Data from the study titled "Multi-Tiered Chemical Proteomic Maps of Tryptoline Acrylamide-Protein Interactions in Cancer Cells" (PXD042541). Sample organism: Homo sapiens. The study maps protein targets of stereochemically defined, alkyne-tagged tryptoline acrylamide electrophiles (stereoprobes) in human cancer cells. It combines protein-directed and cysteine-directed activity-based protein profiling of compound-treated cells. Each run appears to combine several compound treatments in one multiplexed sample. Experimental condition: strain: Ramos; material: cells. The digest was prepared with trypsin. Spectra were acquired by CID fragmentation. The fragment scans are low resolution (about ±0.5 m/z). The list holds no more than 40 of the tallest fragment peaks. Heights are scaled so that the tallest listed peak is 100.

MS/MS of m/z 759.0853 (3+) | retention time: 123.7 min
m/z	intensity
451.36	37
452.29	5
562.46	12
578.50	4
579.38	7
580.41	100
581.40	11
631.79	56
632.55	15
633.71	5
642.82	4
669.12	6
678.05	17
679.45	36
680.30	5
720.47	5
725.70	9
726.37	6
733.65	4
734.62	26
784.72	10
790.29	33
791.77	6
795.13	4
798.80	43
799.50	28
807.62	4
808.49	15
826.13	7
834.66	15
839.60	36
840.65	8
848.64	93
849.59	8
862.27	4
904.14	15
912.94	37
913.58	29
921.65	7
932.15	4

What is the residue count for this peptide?
17 residues.

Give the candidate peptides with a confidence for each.
QHFPATPLLDYALEVEK[+304.2071]
Reliability: 99%

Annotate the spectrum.
y1 (451.36), y1 iso1 (452.29), y2-H2O (562.46), y7(2+) (578.50), y2 (580.41), b12(2+) (678.05), y3 (679.45), y3 iso1 (680.30), b13(2+) (734.62), b14(2+) (798.80), y4 (808.49), b15(2+) (848.64), b16-H2O(2+) (904.14), b16(2+) (912.94), y5 (921.65), y14(2+) (932.15)

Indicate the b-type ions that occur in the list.
b12, b13, b14, b15 and b16.

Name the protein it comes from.
ATP-citrate synthase (ACLY, P53396), residues 996 to 1012.

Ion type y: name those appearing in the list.
y1, y2, y3, y4, y5, y7 and y14.